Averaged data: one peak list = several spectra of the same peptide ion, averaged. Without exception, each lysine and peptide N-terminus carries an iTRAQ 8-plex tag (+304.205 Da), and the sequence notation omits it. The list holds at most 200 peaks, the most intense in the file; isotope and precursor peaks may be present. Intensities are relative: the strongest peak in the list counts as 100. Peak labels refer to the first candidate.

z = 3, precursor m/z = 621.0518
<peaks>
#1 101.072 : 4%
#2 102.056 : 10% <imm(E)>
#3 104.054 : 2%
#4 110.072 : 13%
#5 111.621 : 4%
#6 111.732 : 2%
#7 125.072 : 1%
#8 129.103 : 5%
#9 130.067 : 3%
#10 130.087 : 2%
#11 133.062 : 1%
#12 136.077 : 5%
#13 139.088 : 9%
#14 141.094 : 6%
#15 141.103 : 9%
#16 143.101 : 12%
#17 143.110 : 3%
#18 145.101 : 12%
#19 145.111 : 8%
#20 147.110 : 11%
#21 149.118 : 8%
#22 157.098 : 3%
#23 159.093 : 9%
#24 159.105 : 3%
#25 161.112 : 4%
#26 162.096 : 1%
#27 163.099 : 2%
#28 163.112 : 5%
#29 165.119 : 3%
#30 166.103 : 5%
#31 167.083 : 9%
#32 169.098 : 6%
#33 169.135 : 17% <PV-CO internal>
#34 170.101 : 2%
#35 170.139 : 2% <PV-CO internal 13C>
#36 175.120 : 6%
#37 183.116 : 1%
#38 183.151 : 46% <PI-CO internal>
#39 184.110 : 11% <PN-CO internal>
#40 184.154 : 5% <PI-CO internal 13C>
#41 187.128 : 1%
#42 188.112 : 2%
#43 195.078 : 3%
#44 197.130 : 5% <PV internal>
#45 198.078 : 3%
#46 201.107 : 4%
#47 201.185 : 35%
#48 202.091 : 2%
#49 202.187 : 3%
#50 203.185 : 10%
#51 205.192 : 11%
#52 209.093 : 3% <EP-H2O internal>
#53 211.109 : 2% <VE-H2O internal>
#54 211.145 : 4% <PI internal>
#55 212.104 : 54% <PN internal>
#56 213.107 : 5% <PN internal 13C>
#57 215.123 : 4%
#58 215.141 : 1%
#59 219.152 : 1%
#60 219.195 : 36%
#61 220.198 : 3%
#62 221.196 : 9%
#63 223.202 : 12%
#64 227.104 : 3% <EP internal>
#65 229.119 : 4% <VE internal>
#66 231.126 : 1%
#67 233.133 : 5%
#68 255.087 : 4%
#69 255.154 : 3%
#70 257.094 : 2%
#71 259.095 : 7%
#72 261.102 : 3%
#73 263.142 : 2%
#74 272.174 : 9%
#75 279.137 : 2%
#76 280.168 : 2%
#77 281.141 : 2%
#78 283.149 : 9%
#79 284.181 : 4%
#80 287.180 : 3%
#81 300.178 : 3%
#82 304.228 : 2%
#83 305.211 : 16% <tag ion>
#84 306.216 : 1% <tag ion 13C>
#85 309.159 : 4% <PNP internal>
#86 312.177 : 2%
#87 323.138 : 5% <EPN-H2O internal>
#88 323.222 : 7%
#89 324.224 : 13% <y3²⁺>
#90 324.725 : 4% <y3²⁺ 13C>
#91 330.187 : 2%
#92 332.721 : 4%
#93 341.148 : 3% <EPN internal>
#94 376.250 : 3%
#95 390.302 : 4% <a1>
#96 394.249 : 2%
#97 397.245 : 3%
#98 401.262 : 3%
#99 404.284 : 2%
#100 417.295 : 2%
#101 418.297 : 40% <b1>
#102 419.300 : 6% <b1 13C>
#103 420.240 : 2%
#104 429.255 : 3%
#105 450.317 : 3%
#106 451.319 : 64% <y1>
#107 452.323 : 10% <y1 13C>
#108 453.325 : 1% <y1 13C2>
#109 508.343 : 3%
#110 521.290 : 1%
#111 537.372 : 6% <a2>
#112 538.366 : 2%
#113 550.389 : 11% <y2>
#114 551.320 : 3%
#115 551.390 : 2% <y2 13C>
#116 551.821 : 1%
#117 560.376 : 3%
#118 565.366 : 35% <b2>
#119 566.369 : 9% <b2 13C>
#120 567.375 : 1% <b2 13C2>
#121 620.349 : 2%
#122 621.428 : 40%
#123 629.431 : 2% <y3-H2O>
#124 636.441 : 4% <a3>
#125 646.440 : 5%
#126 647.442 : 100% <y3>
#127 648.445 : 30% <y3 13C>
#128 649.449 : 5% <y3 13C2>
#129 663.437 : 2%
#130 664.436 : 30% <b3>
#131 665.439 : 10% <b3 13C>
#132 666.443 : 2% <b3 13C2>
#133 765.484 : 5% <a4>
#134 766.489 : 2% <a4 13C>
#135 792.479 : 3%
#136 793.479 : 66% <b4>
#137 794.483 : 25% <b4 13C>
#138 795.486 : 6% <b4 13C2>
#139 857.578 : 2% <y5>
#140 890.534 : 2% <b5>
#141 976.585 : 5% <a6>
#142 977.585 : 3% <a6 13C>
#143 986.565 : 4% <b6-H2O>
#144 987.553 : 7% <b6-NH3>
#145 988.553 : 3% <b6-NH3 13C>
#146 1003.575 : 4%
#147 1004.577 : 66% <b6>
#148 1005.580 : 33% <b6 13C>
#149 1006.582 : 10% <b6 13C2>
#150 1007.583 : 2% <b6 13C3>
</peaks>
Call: LFVEPNPIPVK [very high, 99%]
Modifications: only the fixed ones | Elemental formula: C75[13C]14H145N19[15N]2O21 | Calculated monoisotopic mass: 1860.1334 Da | Bond coverage: 9 of 10 | Protein: 4-hydroxy-tetrahydrodipicolinate synthase (dapA, P0A6L2) | Location: 243-253 | Taxon: Escherichia coli

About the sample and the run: The biological source of the sample is Escherichia coli. Fragmentation by HCD.